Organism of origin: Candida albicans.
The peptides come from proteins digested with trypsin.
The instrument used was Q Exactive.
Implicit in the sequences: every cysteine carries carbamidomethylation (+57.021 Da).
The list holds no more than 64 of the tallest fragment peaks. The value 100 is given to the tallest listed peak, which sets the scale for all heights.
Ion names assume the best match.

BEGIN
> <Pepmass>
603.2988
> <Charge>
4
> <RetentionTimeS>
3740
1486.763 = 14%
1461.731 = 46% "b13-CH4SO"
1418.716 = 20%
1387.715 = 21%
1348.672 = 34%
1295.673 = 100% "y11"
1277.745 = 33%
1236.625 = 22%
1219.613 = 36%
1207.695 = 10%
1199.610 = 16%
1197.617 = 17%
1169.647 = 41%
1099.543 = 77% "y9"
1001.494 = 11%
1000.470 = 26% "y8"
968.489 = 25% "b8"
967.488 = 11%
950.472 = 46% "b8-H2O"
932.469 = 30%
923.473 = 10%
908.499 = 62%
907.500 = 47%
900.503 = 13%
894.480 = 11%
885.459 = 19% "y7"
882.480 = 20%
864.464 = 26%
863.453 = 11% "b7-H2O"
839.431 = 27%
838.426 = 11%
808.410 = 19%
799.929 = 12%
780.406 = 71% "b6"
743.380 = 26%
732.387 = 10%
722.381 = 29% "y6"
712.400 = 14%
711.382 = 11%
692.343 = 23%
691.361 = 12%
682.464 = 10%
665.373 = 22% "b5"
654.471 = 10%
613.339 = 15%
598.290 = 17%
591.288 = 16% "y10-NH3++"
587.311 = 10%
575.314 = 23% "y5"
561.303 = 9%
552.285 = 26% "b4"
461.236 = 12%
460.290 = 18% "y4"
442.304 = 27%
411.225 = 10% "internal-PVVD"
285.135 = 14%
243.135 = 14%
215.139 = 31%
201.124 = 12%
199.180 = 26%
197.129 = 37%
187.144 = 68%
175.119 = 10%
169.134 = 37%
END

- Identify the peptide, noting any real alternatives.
  FRTFIDTSM(ox)PVVDYFDKQGK 0.99

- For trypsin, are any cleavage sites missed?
  2 (after R2 and K17).

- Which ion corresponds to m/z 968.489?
  m/z: 968.489 | Ion: b8 | Description: the first 8 residues (FRTFIDTS), charge 1+

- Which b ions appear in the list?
  b4, b5, b6 and b8.

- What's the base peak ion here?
  m/z 1295.673: y11, the last 11 residues (PVVDYFDKQGK), charge 1+.